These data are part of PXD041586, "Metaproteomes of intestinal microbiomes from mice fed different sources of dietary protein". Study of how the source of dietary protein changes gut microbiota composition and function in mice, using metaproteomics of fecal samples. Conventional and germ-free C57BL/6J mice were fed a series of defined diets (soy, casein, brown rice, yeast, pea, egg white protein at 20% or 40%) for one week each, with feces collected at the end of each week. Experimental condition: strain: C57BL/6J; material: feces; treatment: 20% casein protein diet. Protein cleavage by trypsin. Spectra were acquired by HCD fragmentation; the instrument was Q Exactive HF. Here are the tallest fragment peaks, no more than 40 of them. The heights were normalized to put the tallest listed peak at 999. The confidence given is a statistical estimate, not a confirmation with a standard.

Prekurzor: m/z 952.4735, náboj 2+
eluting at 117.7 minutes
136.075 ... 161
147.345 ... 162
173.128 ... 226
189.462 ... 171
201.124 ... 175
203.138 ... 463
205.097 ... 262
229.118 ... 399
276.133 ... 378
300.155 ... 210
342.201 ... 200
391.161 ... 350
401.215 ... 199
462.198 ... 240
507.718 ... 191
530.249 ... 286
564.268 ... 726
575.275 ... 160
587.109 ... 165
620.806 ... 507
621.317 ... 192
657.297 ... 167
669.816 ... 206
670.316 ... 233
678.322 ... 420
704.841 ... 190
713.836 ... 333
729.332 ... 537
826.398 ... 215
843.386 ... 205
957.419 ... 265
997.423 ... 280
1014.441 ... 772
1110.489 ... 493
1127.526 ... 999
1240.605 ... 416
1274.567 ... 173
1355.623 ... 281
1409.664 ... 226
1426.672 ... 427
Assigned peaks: 201.124 internal ID-CO, 203.138 y2, 205.097 internal FG, 229.118 internal ID, 276.133 internal AFG, 300.155 internal IDA, 342.201 internal LID, 391.161 internal DAFG, 530.249 b5, 729.332 b7, 843.386 b8, 957.419 b9, 997.423 b10-NH3, 1014.441 b10, 1110.489 b11-NH3, 1127.526 b11, 1240.605 b12, 1355.623 b13, 1409.664 b14-NH3, 1426.672 b14
Ranking:
- LATDEAQNNGLIDAFGALA (confidence 99%)
Elemental formula: C82H130N22O30
Mass error: +0.1 ppm
Intensity explained: 60%
Cleavages seen: 10 of 18
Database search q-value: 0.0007
Precursor neutral mass: 1902.932 Da
Cleavage: one end was not made by the enzyme
Stretches of unproven order: L1-E5, A6-Q7, F15-A17, L18-A19